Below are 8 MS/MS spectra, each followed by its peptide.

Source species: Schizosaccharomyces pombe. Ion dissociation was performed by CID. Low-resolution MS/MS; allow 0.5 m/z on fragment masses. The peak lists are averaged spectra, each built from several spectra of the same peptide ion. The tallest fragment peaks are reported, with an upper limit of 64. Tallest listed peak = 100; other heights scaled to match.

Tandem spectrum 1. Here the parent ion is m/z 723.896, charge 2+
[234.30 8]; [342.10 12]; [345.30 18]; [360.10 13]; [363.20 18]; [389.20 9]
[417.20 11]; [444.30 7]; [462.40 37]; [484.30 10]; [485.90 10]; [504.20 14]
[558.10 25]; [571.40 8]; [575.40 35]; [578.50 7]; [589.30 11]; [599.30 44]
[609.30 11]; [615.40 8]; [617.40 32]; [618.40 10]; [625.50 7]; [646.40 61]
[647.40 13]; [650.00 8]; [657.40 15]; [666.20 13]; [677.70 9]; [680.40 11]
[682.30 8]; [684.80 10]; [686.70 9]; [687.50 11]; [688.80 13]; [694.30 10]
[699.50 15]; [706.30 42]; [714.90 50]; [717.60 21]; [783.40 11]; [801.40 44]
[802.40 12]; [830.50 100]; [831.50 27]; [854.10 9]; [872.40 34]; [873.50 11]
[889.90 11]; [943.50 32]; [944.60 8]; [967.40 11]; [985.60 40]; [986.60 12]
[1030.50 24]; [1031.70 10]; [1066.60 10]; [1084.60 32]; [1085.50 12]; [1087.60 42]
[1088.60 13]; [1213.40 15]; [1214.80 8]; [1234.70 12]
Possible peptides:
#1 DPFGSILAAIVESK (prob. 99%)
Modified residues: none
Intensity explained: 75%
Bonds covered: 11 of 13
Organism: Schizosaccharomyces pombe
Marked peaks:
m/z 234.30: y2
m/z 342.10: b3-H2O
m/z 360.10: b3
m/z 363.20: y3
m/z 389.20: a4
m/z 417.20: b4
m/z 444.30: y4-H2O
m/z 462.40: y4
m/z 504.20: b5
m/z 575.40: y5
m/z 589.30: a6
m/z 599.30: b6-H2O
m/z 617.40: b6
m/z 618.40: b6 isotope
m/z 646.40: y6
m/z 647.40: y6 isotope
m/z 699.50: y7-H2O
m/z 714.90: parent-H2O++
m/z 717.60: y7
m/z 783.40: b8-H2O
m/z 801.40: b8
m/z 802.40: b8 isotope
m/z 830.50: y8
m/z 831.50: y8 isotope
m/z 872.40: b9
m/z 873.50: b9 isotope
m/z 943.50: y9
m/z 944.60: y9 isotope
m/z 967.40: b10-H2O
m/z 985.60: b10
m/z 986.60: b10 isotope
m/z 1030.50: y10
m/z 1031.70: y10 isotope
m/z 1066.60: b11-H2O
m/z 1084.60: b11
m/z 1085.50: b11 isotope
m/z 1087.60: y11
m/z 1088.60: y11 isotope
m/z 1234.70: y12

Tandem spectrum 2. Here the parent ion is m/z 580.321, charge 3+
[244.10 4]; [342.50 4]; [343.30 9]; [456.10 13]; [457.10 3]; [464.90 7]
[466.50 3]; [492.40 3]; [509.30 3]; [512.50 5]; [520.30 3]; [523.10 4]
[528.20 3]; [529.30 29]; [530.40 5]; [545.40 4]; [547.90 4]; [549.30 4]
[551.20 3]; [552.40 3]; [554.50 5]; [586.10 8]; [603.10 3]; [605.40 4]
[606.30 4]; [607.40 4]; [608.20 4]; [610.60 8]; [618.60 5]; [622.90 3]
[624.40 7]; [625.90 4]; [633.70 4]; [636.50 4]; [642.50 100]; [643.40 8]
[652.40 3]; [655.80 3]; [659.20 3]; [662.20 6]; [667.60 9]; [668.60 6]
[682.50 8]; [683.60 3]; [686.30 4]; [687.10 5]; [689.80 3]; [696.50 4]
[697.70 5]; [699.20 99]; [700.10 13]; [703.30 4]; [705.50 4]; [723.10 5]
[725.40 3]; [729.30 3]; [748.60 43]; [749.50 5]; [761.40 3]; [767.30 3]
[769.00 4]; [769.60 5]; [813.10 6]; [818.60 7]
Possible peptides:
#1 GGEVILLENLRFHIE (prob. 99%)
Modified residues: none
Intensity explained: 55%
Bonds covered: 5 of 14
Organism: Schizosaccharomyces pombe
Marked peaks:
m/z 244.10: b3
m/z 343.30: b4
m/z 456.10: y7-H2O++ or b5
m/z 529.30: y8++
m/z 545.40: y4
m/z 642.50: y10++
m/z 682.50: b7
m/z 683.60: b7 isotope
m/z 699.20: y11++
m/z 748.60: y12++

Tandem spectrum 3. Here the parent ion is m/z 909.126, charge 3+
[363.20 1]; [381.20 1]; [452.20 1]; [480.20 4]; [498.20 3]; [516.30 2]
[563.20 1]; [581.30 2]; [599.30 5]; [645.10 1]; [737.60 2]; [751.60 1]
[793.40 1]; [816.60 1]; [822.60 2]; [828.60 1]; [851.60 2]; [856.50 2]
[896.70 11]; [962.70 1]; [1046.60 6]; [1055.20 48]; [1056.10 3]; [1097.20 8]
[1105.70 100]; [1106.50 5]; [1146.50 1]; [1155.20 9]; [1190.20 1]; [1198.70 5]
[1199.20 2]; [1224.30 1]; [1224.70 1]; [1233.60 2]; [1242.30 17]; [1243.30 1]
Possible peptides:
#1 ELSSVTPYFSIAAAFGNVHGVYKPGN (prob. 90%)
Modified residues: none
Intensity explained: 73%
Bonds covered: 5 of 25
Organism: Schizosaccharomyces pombe
Marked peaks:
m/z 498.20: b5-H2O
m/z 599.30: b6-H2O
m/z 1055.20: y20++
m/z 1105.70: y21++
m/z 1155.20: y22++
m/z 1198.70: y23++
m/z 1242.30: y24++

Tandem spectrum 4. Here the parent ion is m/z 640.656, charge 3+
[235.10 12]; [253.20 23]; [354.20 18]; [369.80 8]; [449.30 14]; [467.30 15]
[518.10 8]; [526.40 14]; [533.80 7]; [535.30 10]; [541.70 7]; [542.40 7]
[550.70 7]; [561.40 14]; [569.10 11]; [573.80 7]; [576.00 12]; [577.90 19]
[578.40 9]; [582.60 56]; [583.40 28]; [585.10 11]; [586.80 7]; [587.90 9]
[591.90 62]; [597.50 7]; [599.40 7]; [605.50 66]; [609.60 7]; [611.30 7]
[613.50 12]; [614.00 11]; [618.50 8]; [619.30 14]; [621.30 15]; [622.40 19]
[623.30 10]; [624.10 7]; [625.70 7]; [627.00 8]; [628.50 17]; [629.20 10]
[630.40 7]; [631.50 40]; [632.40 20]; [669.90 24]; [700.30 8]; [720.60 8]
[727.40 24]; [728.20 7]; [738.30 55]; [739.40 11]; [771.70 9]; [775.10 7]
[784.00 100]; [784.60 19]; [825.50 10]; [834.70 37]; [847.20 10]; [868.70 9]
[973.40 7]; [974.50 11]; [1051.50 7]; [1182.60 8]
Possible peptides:
#1 IAVVHDM(ox)AESIVGDITPH (prob. 90%)
Modified residues: oxidation on M7
Intensity explained: 45%
Bonds covered: 7 of 17
Organism: Schizosaccharomyces pombe
Marked peaks:
m/z 235.10: y2-H2O
m/z 253.20: y2
m/z 354.20: y3
m/z 369.80: y7++
m/z 449.30: y4-H2O
m/z 467.30: y4
m/z 526.40: b10-H2O++
m/z 535.30: b10++
m/z 591.90: b11++
m/z 621.30: y6-H2O
m/z 669.90: b13++
m/z 727.40: b14++
m/z 738.30: y7
m/z 739.40: y7 isotope
m/z 775.10: b15-H2O++
m/z 784.00: b15++
m/z 825.50: a8 or b16-H2O++
m/z 834.70: b16++
m/z 868.70: y16++
m/z 1051.50: b10-H2O
m/z 1182.60: b11

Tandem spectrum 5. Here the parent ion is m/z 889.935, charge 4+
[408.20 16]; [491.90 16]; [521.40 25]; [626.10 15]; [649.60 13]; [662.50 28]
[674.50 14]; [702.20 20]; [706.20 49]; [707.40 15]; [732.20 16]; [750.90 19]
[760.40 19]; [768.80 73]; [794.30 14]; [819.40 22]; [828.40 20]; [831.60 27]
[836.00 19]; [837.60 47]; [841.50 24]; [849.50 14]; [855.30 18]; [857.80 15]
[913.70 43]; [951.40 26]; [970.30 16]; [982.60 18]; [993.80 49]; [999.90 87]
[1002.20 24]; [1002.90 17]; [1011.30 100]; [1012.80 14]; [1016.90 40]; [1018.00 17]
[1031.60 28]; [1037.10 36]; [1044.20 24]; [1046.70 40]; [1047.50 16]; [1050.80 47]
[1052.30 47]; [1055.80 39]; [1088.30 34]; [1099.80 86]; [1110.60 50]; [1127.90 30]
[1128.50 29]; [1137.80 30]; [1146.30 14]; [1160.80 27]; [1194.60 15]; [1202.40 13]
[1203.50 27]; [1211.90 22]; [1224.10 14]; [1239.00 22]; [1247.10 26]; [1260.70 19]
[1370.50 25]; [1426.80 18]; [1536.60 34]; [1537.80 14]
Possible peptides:
#1 DIFALGDC(cam)THTAYAPTAQVASQQGAYLGQLFNK (prob. 99%)
Modified residues: carbamidomethylation on C8
Intensity explained: 40%
Bonds covered: 13 of 32
Organism: Schizosaccharomyces pombe
Marked peaks:
m/z 408.20: y3
m/z 491.90: y8++
m/z 521.40: y4
m/z 706.20: y6
m/z 732.20: b7
m/z 768.80: b14++
m/z 819.40: y7
m/z 982.60: y8
m/z 999.90: y28+++
m/z 1002.20: y19-H2O++
m/z 1011.30: y19++
m/z 1016.90: b19++
m/z 1046.70: y20++
m/z 1052.30: b20++
m/z 1110.60: y10
m/z 1127.90: y21++
m/z 1203.50: a11
m/z 1224.10: b23++
m/z 1536.60: b14

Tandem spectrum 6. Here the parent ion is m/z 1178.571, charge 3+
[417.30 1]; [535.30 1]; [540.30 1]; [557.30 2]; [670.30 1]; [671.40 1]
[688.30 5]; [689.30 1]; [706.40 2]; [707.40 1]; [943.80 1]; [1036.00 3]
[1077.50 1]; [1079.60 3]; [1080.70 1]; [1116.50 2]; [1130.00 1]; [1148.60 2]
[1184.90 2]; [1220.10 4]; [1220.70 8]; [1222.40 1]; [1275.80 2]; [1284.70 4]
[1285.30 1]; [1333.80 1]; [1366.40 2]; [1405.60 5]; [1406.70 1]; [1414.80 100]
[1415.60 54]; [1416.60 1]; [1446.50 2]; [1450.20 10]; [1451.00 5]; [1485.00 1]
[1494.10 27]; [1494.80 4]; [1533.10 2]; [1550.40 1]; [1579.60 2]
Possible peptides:
#1 EFTGISAPYEAPISPEIVVSSHTQSIEEC(cam)VEK (prob. 90%)
Modified residues: carbamidomethylation on C29
Intensity explained: 60%
Bonds covered: 7 of 31
Organism: Schizosaccharomyces pombe
Marked peaks:
m/z 688.30: b7-H2O
m/z 689.30: b7-H2O isotope
m/z 706.40: b7
m/z 707.40: b7 isotope
m/z 1184.90: y21++
m/z 1220.10: y22++
m/z 1284.70: y23++
m/z 1366.40: y24++
m/z 1405.60: y25-H2O++
m/z 1414.80: y25++
m/z 1450.20: y26++
m/z 1494.10: y27++

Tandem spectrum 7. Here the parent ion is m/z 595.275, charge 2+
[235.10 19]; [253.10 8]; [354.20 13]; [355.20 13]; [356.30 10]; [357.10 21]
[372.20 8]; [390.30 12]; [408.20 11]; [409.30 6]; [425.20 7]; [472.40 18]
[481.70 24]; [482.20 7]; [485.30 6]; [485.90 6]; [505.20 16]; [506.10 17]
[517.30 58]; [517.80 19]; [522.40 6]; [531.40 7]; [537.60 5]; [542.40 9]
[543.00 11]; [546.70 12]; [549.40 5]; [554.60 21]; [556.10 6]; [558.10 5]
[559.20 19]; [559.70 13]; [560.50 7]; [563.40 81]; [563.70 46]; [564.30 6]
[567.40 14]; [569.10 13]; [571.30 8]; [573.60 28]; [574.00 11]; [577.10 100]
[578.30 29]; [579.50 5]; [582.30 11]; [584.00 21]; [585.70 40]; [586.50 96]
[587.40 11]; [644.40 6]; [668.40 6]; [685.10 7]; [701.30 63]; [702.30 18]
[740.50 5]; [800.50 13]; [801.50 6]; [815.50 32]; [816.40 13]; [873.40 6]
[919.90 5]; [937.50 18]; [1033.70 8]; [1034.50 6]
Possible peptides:
#1 GVAM(ox)NPVDHPH (prob. 99%)
Modified residues: oxidation on M4
Intensity explained: 39%
Bonds covered: 7 of 10
Marked peaks:
m/z 235.10: y2-H2O
m/z 253.10: y2
m/z 357.10: b4-H2O
m/z 372.20: y3-H2O
m/z 390.30: y3
m/z 408.20: y7++
m/z 481.70: y8++
m/z 505.20: y4
m/z 517.30: y9++
m/z 586.50: parent-H2O++
m/z 668.40: b7-NH3
m/z 701.30: y6
m/z 702.30: y6 isotope
m/z 800.50: b8
m/z 801.50: b8 isotope
m/z 815.50: y7
m/z 816.40: y7 isotope
m/z 937.50: b9
m/z 1033.70: y9

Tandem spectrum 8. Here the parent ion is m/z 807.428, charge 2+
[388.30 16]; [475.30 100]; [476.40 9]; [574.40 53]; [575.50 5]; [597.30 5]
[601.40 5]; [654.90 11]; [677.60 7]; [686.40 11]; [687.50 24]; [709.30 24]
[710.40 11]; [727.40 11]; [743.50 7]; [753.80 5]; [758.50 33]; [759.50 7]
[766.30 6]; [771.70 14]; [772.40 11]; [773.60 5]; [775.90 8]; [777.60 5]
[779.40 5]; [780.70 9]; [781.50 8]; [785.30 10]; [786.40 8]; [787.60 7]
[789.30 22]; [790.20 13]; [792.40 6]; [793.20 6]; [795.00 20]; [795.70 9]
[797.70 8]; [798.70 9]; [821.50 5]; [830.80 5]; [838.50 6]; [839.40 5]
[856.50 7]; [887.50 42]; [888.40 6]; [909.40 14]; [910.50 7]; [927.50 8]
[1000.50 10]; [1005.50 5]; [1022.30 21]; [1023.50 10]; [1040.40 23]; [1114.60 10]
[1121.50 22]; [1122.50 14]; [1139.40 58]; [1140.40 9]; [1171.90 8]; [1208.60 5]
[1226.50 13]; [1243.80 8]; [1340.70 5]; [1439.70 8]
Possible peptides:
#1 ELQENIEALVSNVR (prob. 99%)
Modified residues: none
Intensity explained: 50%
Bonds covered: 12 of 13
Organism: Schizosaccharomyces pombe
Marked peaks:
m/z 388.30: y3
m/z 475.30: y4
m/z 476.40: y4 isotope
m/z 574.40: y5
m/z 575.50: y5 isotope
m/z 597.30: b5-NH3
m/z 686.40: y12++
m/z 687.50: y6
m/z 709.30: b6-H2O
m/z 727.40: b6
m/z 758.50: y7
m/z 759.50: y7 isotope
m/z 798.70: parent-H2O++
m/z 838.50: b7-H2O
m/z 856.50: b7
m/z 887.50: y8
m/z 888.40: y8 isotope
m/z 909.40: b8-H2O
m/z 927.50: b8
m/z 1000.50: y9
m/z 1114.60: y10
m/z 1208.60: b11-H2O
m/z 1243.80: y11
m/z 1340.70: b12
m/z 1439.70: b13